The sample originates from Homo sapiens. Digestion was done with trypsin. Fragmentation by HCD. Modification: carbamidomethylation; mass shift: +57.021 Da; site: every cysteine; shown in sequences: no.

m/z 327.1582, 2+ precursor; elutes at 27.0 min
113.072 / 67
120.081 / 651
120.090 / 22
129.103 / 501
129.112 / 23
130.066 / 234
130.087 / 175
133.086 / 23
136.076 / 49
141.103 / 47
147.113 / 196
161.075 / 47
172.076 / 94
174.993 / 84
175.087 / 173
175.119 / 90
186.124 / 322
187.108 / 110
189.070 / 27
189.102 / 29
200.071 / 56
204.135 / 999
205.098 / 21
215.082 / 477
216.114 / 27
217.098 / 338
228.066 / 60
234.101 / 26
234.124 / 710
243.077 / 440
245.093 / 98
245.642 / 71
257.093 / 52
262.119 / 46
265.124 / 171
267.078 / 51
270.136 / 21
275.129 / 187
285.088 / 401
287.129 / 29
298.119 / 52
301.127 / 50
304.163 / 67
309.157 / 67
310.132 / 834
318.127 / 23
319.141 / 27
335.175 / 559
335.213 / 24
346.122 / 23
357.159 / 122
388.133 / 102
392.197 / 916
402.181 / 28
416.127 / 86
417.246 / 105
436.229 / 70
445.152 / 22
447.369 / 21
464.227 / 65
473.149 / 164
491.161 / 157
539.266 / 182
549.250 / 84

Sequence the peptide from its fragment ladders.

Neutral mass 652.302 Da (precursor m/z 327.1582, 2+).

Start at 19.018 (water plus a proton) and follow the y series from the C-terminus:
y1 147.113: +128.095 = K
y2 204.135: +57.022 = G
y3 335.175: +131.040 = M
y4 392.197: +57.022 = G
y5 539.266: +147.069 = F
Beyond the last y ion, up to the whole peptide (MH+): 114.04 = N

Starting from a proton (1.007), the b series reads from the N-terminus:
b2 262.119: +261.112 = a mass that would fit F + N
b3 319.141: +57.022 = G
Interval from the last b ion to the full peptide (MH+ less H2O): 316.16 = a stretch that the mass alone does not identify

This spectrum was matched to NFGMGK, which has a computed mass of 652.300 Da.

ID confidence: very strong
Fragment ions:
120.081	imm F
129.103	y1-H2O+
130.087	y1-NH3+
147.113	y1+
161.075	internal-GM-CO
186.124	y2-H2O+
187.108	y2-NH3+
189.070	internal-GM
204.135	y2+
205.098	internal-FG
234.124	a2+
245.093	b2-NH3+
262.119	b2+
270.136	y5++
301.127	b3-H2O+
319.141	b3+
335.175	y3+
392.197	y4+
539.266	y5+